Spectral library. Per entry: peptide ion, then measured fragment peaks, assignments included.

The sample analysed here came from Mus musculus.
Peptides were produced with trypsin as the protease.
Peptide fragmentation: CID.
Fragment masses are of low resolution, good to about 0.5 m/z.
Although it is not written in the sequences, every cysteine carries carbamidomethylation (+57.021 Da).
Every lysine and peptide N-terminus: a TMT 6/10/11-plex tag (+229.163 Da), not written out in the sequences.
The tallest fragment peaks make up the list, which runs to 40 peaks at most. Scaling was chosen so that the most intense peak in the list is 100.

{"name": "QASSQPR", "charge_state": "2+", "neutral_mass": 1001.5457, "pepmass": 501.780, "peakList": {"158.3": [4, "y1-NH3"], "175.5": [6, "y1"], "212.5": 4, "230.6": 18, "247.5": 3, "255.6": 43, "272.4": [14, "y2"], "293.2": 3, "330.5": [12, "a1"], "357.8": 3, "358.5": [32, "b1"], "359.4": [3, "b1 isotope"], "400.5": [3, "y3"], "401.5": [3, "a2"], "429.6": [18, "b2"], "467.1": 5, "479.1": 3, "481.0": 9, "484.3": 5, "487.2": 17, "493.2": [54, "precursor-H2O^2+"], "516.4": [13, "b3"], "574.5": [16, "y5"], "575.6": 3, "585.5": [6, "b4-H2O"], "603.5": [15, "b4"], "620.5": 7, "645.5": [58, "y6"], "703.6": [12, "a5"], "713.6": [23, "b5-H2O"], "731.5": [100, "b5"], "756.3": 3, "773.5": 22, "828.4": [5, "b6"], "830.5": 4, "844.5": 19, "845.4": 28, "846.4": 26, "847.3": 53, "848.4": 27}}
Confidence: very high